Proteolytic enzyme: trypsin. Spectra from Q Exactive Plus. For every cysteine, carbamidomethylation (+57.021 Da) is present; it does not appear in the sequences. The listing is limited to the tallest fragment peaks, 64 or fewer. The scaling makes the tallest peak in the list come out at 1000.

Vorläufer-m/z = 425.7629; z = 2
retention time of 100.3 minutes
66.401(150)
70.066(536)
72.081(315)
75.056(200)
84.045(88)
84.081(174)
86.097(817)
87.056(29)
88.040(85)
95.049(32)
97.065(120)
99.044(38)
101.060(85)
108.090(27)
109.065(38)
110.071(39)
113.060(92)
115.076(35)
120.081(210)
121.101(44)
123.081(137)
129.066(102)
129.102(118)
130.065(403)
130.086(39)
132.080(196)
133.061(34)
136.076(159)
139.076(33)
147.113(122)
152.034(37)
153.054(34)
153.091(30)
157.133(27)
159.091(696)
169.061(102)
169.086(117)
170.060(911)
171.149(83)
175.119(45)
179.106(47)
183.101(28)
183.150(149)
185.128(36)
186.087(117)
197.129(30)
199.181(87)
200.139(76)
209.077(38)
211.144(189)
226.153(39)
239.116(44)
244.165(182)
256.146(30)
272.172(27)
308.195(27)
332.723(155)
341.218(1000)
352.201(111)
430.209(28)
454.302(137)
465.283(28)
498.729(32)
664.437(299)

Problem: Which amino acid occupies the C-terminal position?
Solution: K (lysine).

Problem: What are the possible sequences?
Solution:
1. WPLLPPK (near certain)

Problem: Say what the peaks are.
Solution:
70.066,imm. P
84.081,imm. K-NH3
86.097,imm. L/I
129.102,y1-H2O+
130.086,y1-NH3+
147.113,y1+
159.091,imm. W
183.150,int(PL-CO)
211.144,int(PL)
226.153,y2-H2O+
244.165,y2+
256.146,a2+
308.195,int(LPP)
332.723,y6++
341.218,y3+
454.302,y4+
664.437,y6+